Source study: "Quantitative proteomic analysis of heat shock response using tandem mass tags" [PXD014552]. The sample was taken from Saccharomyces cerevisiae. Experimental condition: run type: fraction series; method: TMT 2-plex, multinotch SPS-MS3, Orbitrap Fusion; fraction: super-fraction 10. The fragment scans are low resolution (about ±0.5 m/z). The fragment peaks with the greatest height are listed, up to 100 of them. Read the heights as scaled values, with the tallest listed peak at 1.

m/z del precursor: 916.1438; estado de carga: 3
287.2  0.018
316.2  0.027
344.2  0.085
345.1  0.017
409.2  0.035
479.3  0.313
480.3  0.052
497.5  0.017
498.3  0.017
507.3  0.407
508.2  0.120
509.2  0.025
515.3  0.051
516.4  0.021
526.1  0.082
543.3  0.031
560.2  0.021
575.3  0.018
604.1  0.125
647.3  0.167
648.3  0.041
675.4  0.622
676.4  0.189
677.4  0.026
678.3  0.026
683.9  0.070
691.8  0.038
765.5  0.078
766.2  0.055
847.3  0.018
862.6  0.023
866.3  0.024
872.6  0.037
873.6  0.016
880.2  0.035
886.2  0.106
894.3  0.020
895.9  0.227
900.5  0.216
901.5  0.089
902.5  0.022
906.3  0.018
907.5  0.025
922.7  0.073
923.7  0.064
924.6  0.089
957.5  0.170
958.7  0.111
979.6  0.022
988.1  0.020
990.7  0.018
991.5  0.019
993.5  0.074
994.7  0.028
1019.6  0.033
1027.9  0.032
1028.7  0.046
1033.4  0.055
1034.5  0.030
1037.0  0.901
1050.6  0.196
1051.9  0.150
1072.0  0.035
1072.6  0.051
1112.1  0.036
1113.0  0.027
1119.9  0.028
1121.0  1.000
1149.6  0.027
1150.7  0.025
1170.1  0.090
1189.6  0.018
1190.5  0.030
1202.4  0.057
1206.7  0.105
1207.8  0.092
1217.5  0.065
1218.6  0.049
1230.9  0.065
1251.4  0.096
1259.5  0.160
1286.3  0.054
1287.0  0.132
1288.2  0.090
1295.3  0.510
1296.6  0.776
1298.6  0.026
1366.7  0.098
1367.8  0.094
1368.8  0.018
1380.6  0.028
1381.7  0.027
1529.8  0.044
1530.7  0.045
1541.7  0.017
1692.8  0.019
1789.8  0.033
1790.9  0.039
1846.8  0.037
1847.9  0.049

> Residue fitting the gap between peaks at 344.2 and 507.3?
The gap comes to 163.1. The residue that fits is tyrosine (Y), residue mass 163.1.

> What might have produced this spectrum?
[TMT6plex]-GGYPAPQGPYYC[Carbamidomethyl]GVGAGK[TMT6plex]VYAR - confident, 99%

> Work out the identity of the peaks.
1121.0 y19(2+) | 1037.0 y17(2+) | 675.4 b5 | 507.3 b3 | 479.3 a3 | 895.9 y14(2+) | 900.5 b7 | 1050.6 y8 | 676.4 b5 13C | 957.5 b8 | 647.3 a5 | 1287.0 b21(2+) | 604.1 y10(2+) or b4 | 508.2 y4 | 958.7 b8 13C | 1206.7 y10 | 1366.7 y11 | 1251.4 b20(2+) | 1367.8 y11 13C | 1207.8 y10 13C | 901.5 b7 13C | 344.2 b2 | 526.1 y8(2+) | 765.5 y12(2+) | 993.5 y7 | 922.7 y6 | 683.9 y11(2+) | 1217.5 b10 | 1218.6 b10 13C | 1530.7 y12 13C | 1529.8 y12 | 1790.9 y14 13C | 1072.0 y18(2+) | 409.2 y3 | 1789.8 y14 | 994.7 y7 13C | 1380.6 b11 | 1381.7 b11 13C | 316.2 a2 | 1149.6 y9 | 509.2 y4 13C | 1692.8 y13 | 287.2 b1

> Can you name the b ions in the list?
b1, b2, b3, b5, b7, b8, b10, b11, b20 and b21.

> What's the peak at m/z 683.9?
The signal at m/z 683.9 is annotated y11(2+): the last 11 residues (CGVGAGKVYAR), charge 2+.

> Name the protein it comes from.
Glutamine synthetase (GLN1, P32288), residues 149 to 170.